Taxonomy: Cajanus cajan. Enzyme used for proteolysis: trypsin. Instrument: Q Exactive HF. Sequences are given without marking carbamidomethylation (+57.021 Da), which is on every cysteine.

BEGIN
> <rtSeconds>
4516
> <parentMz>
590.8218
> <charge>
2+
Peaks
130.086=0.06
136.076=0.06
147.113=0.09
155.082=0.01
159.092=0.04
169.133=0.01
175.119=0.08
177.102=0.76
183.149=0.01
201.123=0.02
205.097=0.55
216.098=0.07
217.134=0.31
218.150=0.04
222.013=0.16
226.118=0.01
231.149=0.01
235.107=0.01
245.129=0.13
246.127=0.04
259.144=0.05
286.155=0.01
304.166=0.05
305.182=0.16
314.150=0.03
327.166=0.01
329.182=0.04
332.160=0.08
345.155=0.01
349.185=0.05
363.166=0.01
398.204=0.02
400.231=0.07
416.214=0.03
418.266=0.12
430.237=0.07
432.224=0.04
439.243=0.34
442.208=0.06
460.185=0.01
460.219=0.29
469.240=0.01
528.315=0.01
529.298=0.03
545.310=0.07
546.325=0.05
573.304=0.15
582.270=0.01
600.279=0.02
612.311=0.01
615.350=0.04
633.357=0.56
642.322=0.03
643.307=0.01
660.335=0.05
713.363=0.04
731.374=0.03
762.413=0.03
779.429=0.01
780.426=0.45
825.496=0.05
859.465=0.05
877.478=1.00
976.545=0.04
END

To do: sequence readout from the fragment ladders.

Precursor at m/z 590.8218 and 2+, hence neutral mass 1179.629 Da.

From a start of water plus a proton (19.018), the y ions read from the C-terminal end:
y1 147.113: +128.095 = K
y2 218.150: +71.037 = A
y3 305.182: +87.032 = S
y4 418.266: +113.084 = L/I
y5 546.325: +128.059 = Q
y6 633.357: +87.032 = S
y7 780.426: +147.069 = F
y8 877.478: +97.052 = P
y9 976.545: +99.067 = V
Subtracting the last y ion from MH+: 204.09 = maybe F + G; order not shown

The b ions, taken from the N-terminus, build up from a proton (1.007):
b2 205.097: +204.090 = maybe F + G; order not shown
b3 304.166: +99.069 = V

The steps fix [204.090 Da]VPFSQLSAK, where a mass stands for residues that they leave open. Leu and Ile weigh the same, so both are written L.

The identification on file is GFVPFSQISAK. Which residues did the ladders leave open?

Gap 204.090 -> GF (204.090)
Its calculated mass is 1179.629 Da, and the precursor gives 1179.629.

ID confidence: 0.99
Annotated peaks: 130.09 -> y1-17, 147.11 -> y1, 177.10 -> a2, 201.12 -> y2-17, 205.10 -> b2, 216.10 -> internal SQ, 217.13 -> internal PF-28, 218.15 -> y2, 235.11 -> internal FS, 245.13 -> internal PF, 286.16 -> b3-18, 304.17 -> b3, 305.18 -> y3, 314.15 -> internal PFS-18, 329.18 -> internal SQI, 332.16 -> internal PFS, 345.16 -> internal FSQ-18, 363.17 -> internal FSQ, 416.21 -> internal SQIS, 418.27 -> y4, 430.24 -> y8-18^2, 439.24 -> y8^2, 460.22 -> internal PFSQ, 528.32 -> y5-18, 529.30 -> y5-17, 546.33 -> y5, 573.30 -> internal PFSQI, 615.35 -> y6-18, 633.36 -> y6, 660.34 -> internal PFSQIS, 762.41 -> y7-18, 780.43 -> y7, 859.47 -> y8-18, 877.48 -> y8, 976.55 -> y9